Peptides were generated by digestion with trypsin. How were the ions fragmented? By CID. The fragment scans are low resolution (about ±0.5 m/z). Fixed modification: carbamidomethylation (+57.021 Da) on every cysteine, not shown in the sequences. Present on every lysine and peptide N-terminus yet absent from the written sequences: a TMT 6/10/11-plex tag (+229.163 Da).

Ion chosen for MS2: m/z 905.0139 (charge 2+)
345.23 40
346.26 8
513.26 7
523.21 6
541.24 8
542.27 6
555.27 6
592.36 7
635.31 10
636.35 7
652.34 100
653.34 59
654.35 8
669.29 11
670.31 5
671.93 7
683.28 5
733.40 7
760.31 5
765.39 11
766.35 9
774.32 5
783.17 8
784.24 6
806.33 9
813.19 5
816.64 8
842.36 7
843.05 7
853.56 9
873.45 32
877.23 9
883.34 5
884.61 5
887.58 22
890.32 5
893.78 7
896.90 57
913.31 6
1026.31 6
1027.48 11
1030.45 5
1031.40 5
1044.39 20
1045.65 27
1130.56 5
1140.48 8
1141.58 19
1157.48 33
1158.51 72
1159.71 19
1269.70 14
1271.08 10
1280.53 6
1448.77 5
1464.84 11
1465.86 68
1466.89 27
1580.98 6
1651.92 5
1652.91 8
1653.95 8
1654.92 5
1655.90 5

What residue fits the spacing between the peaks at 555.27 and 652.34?
Spacing 97.07 -> proline (P), residue mass 97.05.

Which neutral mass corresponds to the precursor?
It comes to 1808.013 Da, via (m/z − 1.00728) × 2.

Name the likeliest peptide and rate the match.
DPVQNNFIPPIVAR (99%)

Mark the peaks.
* 555.27 = y5
* 652.34 = y6 +P
* 541.24 = b3 +DPV
* 669.29 = b4 +Q
* 783.17 = b5 +N
* 1044.39 = b7 +NF
* 1157.48 = b8 +I
* 523.21 = b3-H2O
* 1027.48 = b7-NH3
* 513.26 = a3
* 345.23 = y3 or b1
* 635.31 = y6-NH3 or y11^2+
* 765.39 = y7 or b5-H2O
* 1464.84 = y13 or b11
* 896.90 = precursor-NH3^2+
* 670.31 = b4 isotope

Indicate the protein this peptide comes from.
Discoidin, CUB and LCCL domain-containing protein 1 (DCBLD1, Q8N8Z6), residues 377 to 390.

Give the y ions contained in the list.
y5 and y6.